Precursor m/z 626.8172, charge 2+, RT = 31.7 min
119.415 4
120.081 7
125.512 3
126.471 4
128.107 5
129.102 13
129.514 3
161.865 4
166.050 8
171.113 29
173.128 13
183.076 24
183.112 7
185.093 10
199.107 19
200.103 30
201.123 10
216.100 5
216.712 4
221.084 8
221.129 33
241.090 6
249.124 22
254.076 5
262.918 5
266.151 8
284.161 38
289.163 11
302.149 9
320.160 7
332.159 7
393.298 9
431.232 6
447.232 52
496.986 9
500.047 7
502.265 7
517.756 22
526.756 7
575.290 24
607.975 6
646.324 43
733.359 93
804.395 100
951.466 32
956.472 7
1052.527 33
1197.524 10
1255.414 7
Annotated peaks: 289.163: y3, 447.232: y5, 575.290: y6, 646.324: y7, 733.359: y8, 804.395: y9, 951.466: y10, 1052.527: y11, 526.756: y11++, 201.123: b2, 517.756: y11-H2O++, 183.112: b2-H2O, 284.161: b3-H2O, 431.232: b4-H2O, 502.265: b5-H2O, 173.128: a2, 200.103: AQ internal, 216.100: GTG internal, 221.129: TF-CO internal, 249.124: TF internal, 302.149: TFA-H2O internal, 320.160: TFA internal, 120.081: imm. F
Shortlist:
#1 VTTFASAQGTGGR (almost certain, 99%)
Elemental formula: C52H85N17O19
Calculated mass: 1251.6208 Da
Error: -0.7 ppm
Matched intensity: 73%
Backbone bonds with an ion: 8 of 12
Protein's organism: Homo sapiens
Measured neutral mass: 1251.620 Da
Order not shown by the fragments: V1-T2, G9-T10, G11-R13

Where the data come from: The origin of the sample is Homo sapiens. Fragmentation used: HCD.